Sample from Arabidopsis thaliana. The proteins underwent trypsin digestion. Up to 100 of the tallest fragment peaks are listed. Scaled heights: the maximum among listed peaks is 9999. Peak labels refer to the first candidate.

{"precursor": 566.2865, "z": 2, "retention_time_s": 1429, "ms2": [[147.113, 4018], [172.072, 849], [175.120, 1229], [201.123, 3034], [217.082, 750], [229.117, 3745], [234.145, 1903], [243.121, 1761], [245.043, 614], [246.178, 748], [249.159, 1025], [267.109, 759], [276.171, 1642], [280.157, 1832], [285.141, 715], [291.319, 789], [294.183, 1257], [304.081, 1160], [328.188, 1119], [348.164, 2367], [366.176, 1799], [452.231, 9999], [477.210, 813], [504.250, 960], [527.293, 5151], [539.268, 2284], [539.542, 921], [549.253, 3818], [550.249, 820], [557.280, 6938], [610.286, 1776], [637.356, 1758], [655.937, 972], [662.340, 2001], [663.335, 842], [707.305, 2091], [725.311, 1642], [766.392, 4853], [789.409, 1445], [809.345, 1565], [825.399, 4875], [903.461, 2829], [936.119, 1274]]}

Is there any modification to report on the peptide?
No modification to report.

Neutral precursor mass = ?
Subtract 1.00728 from the m/z and multiply the result by 2: 1130.558 Da.

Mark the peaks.
147.113: y1 +K | 294.183: y2 +F | 637.356: y5 +TEL | 766.392: y6 +E | 903.461: y7 +H | 452.231: y7++ | 229.117: b2 +EV | 366.176: b3 +H | 725.311: b6 +ETE | 276.171: y2-H2O | 348.164: b3-H2O | 477.210: b4-H2O | 707.305: b6-H2O | 201.123: a2 | 557.280: prec-H2O++ | 267.109: internal HE

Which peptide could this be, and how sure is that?
EVHETELFK - 0.99

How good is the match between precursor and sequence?
The m/z calculates to 566.2877, so the error is -2.1 ppm.

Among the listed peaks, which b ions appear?
b2, b3 and b6.

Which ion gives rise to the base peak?
Ion y7++ is the peak at m/z 452.231: the last 7 residues (HETELFK), charge 2+.

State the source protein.
Glutathione gamma-glutamylcysteinyltransferase 1 (PCS1, Q9S7Z3), residues 311 to 319; it is shared, with other genes numbering 1.